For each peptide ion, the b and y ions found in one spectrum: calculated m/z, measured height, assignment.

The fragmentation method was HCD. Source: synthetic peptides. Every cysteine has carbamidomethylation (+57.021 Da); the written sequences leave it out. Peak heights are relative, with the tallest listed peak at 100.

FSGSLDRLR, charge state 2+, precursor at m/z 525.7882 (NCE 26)
444.304/100.0 (y3)
607.272/55.8 (b6)
175.119/47.5 (y1)
876.457/37.7 (b8)
408.738/22.9 (y7(2+))
452.254/21.3 (y8(2+))
235.108/18.0 (b2)
763.373/14.8 (b7)
288.203/11.5 (y2)
336.711/4.9 (y5(2+))
379.161/4.9 (b4)
380.227/4.9 (y6(2+))
559.331/4.9 (y4)
816.469/3.3 (y7)

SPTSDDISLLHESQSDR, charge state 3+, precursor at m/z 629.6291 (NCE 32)
858.370/100.0 (y7)
851.898/87.0 (y15(2+))
801.374/85.0 (y14(2+))
721.311/71.0 (y6)
185.092/56.0 (b2)
429.689/55.0 (y7(2+))
592.269/53.0 (y5)
586.289/45.0 (y10(2+))
757.858/44.0 (y13(2+))
971.454/41.0 (y8)
175.119/36.0 (y1)
642.831/35.0 (y11(2+))
700.344/31.0 (y12(2+))
1171.570/28.0 (y10)
486.231/19.0 (y8(2+))
286.140/14.0 (b3)
1084.538/14.0 (y9)
542.773/11.0 (y9(2+))
505.237/10.0 (y4)
856.884/10.0 (b16(2+))
377.178/7.0 (y3)
716.310/5.0 (b7)
488.199/4.0 (b5)
603.226/4.0 (b6)
900.424/4.0 (y16(2+))
290.146/3.0 (y2)
373.172/2.0 (b4)
648.309/2.0 (b12(2+))
691.825/2.0 (b13(2+))
803.342/2.0 (b8)
916.426/2.0 (b9)
1029.510/2.0 (b10)
1284.654/2.0 (y11)
583.788/1.0 (b11(2+))

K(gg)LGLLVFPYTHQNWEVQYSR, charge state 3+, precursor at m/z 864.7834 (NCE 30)
854.397/100.0 (y13(2+))
927.932/61.0 (y14(2+))
1081.506/37.0 (y8)
356.229/29.0 (b2)
1119.061/28.0 (y18(2+))
1707.787/28.0 (y13)
1209.565/24.0 (y9)
673.815/23.0 (y10(2+))
526.335/20.0 (b4)
553.273/20.0 (y4)
652.341/20.0 (y5)
1034.008/20.0 (y16(2+))
413.251/19.0 (b3)
724.339/19.0 (y11(2+))
977.466/19.0 (y15(2+))
781.384/18.0 (y6)
967.463/18.0 (y7)
1346.624/17.0 (y10)
639.419/14.0 (b5)
738.487/13.0 (b6)
425.214/11.0 (y3)
1447.671/10.0 (y11)
175.119/9.0 (y1)
805.871/8.0 (y12(2+))
885.556/8.0 (b7)
262.151/7.0 (y2)
1610.735/6.0 (y12)
1090.550/5.0 (y17(2+))
692.393/4.0 (b11(2+))

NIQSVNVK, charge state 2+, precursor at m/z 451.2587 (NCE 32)
674.383/100.0 (y6)
546.325/66.0 (y5)
360.224/34.0 (y3)
228.134/28.0 (b2)
147.113/18.0 (y1)
246.181/17.0 (y2)
459.293/17.0 (y4)
356.193/5.0 (b3)
787.467/4.0 (y7)
337.695/2.0 (y6(2+))
394.237/2.0 (y7(2+))

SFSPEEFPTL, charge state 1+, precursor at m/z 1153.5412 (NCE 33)
330.202/100.0 (y3)
477.271/46.0 (y4)
677.278/25.0 (b6)
824.346/17.0 (b7)
233.150/15.0 (y2)
322.140/15.0 (b3)
235.108/12.0 (b2)
832.409/12.0 (y7)
548.235/6.0 (b5)

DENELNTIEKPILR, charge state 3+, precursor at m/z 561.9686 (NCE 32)
498.340/100.0 (y4)
245.077/96.0 (b2)
598.872/92.0 (y10(2+))
755.477/92.0 (y6)
720.414/86.0 (y12(2+))
542.330/81.0 (y9(2+))
175.119/79.0 (y1)
626.435/54.0 (y5)
485.308/50.0 (y8(2+))
663.393/43.0 (y11(2+))
868.561/32.0 (y7)
969.609/27.0 (y8)
1083.652/25.0 (y9)
288.203/22.0 (y2)
434.784/18.0 (y7(2+))
359.120/13.0 (b3)
1058.464/9.0 (b9)
1196.736/9.0 (y10)
249.674/7.0 (y4(2+))
401.287/6.0 (y3)
488.162/6.0 (b4)

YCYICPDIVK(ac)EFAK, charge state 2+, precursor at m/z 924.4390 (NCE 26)
1088.599/100.0 (y9)
1248.629/81.0 (y10)
324.101/79.0 (b2)
487.165/72.0 (b3)
1361.713/28.0 (y11)
1524.777/23.0 (y12)
600.249/19.0 (b4)
664.366/14.0 (y5)
624.818/12.0 (y10(2+))
763.435/11.0 (y6)
494.261/8.0 (y4)
760.279/8.0 (b5)
876.519/7.0 (y7)
365.218/5.0 (y3)
991.546/4.0 (y8)
218.150/3.0 (y2)
147.113/2.0 (y1)
762.892/2.0 (y12(2+))
842.907/2.0 (y13(2+))

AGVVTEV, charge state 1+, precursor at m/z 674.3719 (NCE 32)
228.134/100.0 (b3)
557.293/46.0 (b6)
348.177/40.0 (y3)
327.203/38.0 (b4)
447.245/20.0 (y4)
247.129/19.0 (y2)
428.250/18.0 (b5)
118.086/11.0 (y1)

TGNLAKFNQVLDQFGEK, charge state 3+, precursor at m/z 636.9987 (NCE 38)
836.415/100.0 (y7)
723.331/61.0 (y6)
480.245/46.0 (y4)
333.177/39.0 (y3)
935.483/33.0 (y8)
608.304/30.0 (y5)
159.076/29.0 (b2)
147.113/16.0 (y1)
585.336/12.0 (b6)
732.404/12.0 (b7)
846.447/8.0 (b8)
974.505/8.0 (b9)
276.155/7.0 (y2)
1177.585/6.0 (y10)
1324.653/5.0 (y11)
423.727/4.0 (b8(2+))
1063.542/4.0 (y9)
487.756/3.0 (b9(2+))
386.203/2.0 (b4)
418.711/1.0 (y7(2+))
457.241/1.0 (b5)

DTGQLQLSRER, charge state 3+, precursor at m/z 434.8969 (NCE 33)
543.804/100.0 (y9(2+))
451.264/30.0 (y7(2+))
515.294/14.0 (y8(2+))
394.722/13.0 (y6(2+))
175.119/11.0 (y1)
217.082/9.0 (b2)
330.693/5.0 (y5(2+))
594.328/4.0 (y10(2+))
274.151/3.0 (y4(2+))
304.162/2.0 (y2)
547.295/2.0 (y4)
660.379/2.0 (y5)
788.437/1.0 (y6)

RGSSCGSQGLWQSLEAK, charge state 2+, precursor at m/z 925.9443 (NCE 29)
990.442/100.0 (b10)
218.150/77.8 (y2)
1176.521/55.6 (b11)
547.309/44.4 (y5)
1304.580/44.4 (b12)
1633.739/44.4 (b15)
147.113/33.3 (y1)
347.193/33.3 (y3)
460.277/22.2 (y4)
588.764/22.2 (b11(2+))
675.367/22.2 (y6)
696.310/22.2 (b13(2+))
820.337/22.2 (b8)
861.446/22.2 (y7)
877.358/22.2 (b9)
1391.612/22.2 (b13)
1504.696/22.2 (b14)
652.794/11.1 (b12(2+))

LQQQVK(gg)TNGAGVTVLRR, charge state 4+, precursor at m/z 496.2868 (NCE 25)
572.333/100.0 (y11(2+))
521.809/45.0 (y10(2+))
464.788/41.0 (y9(2+))
693.402/31.0 (y12(2+))
242.150/29.0 (b2)
462.604/29.0 (y12(3+))
580.999/25.0 (y15(3+))
597.336/20.0 (b5)
498.267/14.0 (b4)
623.685/11.0 (y16(3+))
370.208/8.0 (b3)
742.936/8.0 (y13(2+))
400.759/6.0 (y7(2+))
436.277/6.0 (y8(2+))
420.240/5.0 (b6(2+))
175.119/3.0 (y1)
381.891/3.0 (y11(3+))
538.313/3.0 (y14(3+))
839.473/2.0 (b6)
272.190/1.0 (y4(2+))

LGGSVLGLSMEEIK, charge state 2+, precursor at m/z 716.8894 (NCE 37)
906.460/100.0 (y8)
1019.544/65.0 (y9)
736.355/49.0 (y6)
171.113/41.0 (b2)
315.166/31.0 (b4)
228.134/30.0 (b3)
260.197/30.0 (y2)
518.282/22.0 (y4)
649.323/21.0 (y5)
147.113/20.0 (y1)
389.239/20.0 (y3)
849.439/18.0 (y7)
414.235/17.0 (b5)
1118.613/11.0 (y10)
1319.688/9.0 (y13)
1262.666/4.0 (y12)
584.340/3.0 (b7)
1205.645/3.0 (y11)
527.319/2.0 (b6)
603.326/2.0 (y11(2+))